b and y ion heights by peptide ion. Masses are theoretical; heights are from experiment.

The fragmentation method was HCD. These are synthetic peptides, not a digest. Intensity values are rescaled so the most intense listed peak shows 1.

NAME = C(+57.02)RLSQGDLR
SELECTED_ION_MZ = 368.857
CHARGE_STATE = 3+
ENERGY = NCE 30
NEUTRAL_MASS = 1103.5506
#质荷比, 相对强度, 归属
159.073, 0.02, b2++
175.119, 0.49, y1+
215.615, 0.02, b3++
259.131, 0.04, b4++
288.203, 1.00, y2+
317.139, 0.33, b2+
403.230, 0.12, y3+
430.223, 0.19, b3+
460.251, 0.22, y4+
517.255, 0.20, b4+
588.310, 0.05, y5+
675.342, 0.01, y6+

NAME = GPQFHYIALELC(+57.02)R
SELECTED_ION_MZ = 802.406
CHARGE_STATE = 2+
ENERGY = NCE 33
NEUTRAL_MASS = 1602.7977
#质荷比, 相对强度, 归属
155.081, 0.12, b2+
175.119, 0.16, y1+
283.140, 0.23, b3+
335.150, 0.06, y2+
430.208, 0.12, b4+
567.267, 0.31, b5+
577.276, 0.14, y4+
587.805, 0.23, y9++
661.340, 0.09, y10++
690.360, 0.18, y5+
725.369, 0.02, y11++
730.331, 0.26, b6+
761.397, 0.56, y6+
773.895, 0.12, y12++
843.415, 0.13, b7+
874.482, 0.77, y7+
914.452, 0.08, b8+
1027.536, 0.05, b9+
1037.545, 1.00, y8+
1156.579, 0.05, b10+
1174.604, 0.69, y9+
1269.663, 0.02, b11+
1321.672, 0.30, y10+
1429.693, 0.02, b12+
1449.731, 0.07, y11+

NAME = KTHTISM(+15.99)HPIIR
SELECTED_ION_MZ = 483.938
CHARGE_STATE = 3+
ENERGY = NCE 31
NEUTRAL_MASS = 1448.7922
#质荷比, 相对强度, 归属
175.119, 0.16, y1+
230.150, 0.06, b2+
249.674, 0.35, y4++
288.203, 0.07, y2+
318.203, 0.08, y5++
367.209, 0.07, b3+
391.721, 0.02, y6++
401.287, 0.08, y3+
435.237, 0.12, y7++
476.737, 0.08, b8++
491.779, 0.05, y8++
498.340, 1.00, y4+
542.303, 0.15, y9++
581.341, 0.01, b5+
610.832, 0.17, y10++
635.399, 0.12, y5+
661.356, 0.12, y11++
668.373, 0.02, b6+
782.434, 0.01, y6+
815.408, 0.05, b7+
869.466, 0.06, y7+
952.467, 0.03, b8+
982.550, 0.03, y8+
1083.598, 0.04, y9+

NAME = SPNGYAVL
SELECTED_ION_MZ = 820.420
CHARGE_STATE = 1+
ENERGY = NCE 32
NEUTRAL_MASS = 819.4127
#质荷比, 相对强度, 归属
185.092, 0.22, b2+
231.170, 0.13, y2+
299.135, 0.13, b3+
356.156, 0.77, b4+
519.220, 0.64, b5+
590.257, 1.00, b6+
689.325, 0.42, b7+
733.388, 0.11, y7+